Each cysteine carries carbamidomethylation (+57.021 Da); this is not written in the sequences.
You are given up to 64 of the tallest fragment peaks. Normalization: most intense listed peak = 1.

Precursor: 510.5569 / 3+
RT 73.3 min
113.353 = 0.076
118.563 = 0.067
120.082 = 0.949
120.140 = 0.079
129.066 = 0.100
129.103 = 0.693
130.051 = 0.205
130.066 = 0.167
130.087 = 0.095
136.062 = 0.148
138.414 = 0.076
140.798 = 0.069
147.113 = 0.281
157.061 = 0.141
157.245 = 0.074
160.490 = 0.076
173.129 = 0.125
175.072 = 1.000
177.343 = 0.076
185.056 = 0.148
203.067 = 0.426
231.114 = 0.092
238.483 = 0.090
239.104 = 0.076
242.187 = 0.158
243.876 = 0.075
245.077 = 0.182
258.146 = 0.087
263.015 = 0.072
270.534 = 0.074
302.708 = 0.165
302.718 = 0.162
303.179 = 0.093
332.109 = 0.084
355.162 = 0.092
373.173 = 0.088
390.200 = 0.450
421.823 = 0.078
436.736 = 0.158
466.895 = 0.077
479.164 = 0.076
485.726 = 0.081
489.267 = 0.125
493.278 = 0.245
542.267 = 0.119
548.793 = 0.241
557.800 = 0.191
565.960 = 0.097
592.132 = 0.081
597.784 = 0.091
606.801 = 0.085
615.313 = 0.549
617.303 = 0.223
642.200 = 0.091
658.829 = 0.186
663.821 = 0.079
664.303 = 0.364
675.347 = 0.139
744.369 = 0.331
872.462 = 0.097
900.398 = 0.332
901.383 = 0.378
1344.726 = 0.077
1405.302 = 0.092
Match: DSDELKS[Phospho]WVNEK
Assignment confidence: 0.99
Mods: phosphorylation on S7 | Theoretical neutral mass: 1528.6447 Da | Protein match: Spectrin alpha chain, non-erythrocytic 1 (SPTAN1, Q13813) | Protein's organism: Homo sapiens | Residues whose order the peaks leave open: D1-S2, D3-E4, K6-S7, N10-E11
Assigned peaks:
  175.072 a2
  129.103 y1-H2O
  615.313 y10-H3PO4++
  390.200 y3
  203.067 b2
  664.303 y10++
  744.369 y6-H3PO4
  147.113 y1
  493.278 y8-H3PO4++
  557.800 y9-H3PO4++
  658.829 y11-H3PO4++
  245.077 internal-DE
  242.187 internal-LK
  436.736 y7-H3PO4++
  185.056 b2-H2O
  675.347 y5
  489.267 y4
  542.267 y8++
  872.462 y7-H3PO4
  130.087 y1-NH3
  597.784 y9-H2O++
  373.173 y3-NH3
  258.146 y2-H2O
  332.109 internal-SDE
  485.726 y7++

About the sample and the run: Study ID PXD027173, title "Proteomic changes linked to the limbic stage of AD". Sample species: Homo sapiens. Recorded for this sample: material: brain tissue, perirhinal cortex; clinical group: Alzheimer's disease (Braak stage III-IV); extract: Fe(III)-IMAC phosphopeptide enrichment. Proteins were subjected to digestion with trypsin. The fragmentation method was HCD, and the measurements were made on Q Exactive HF.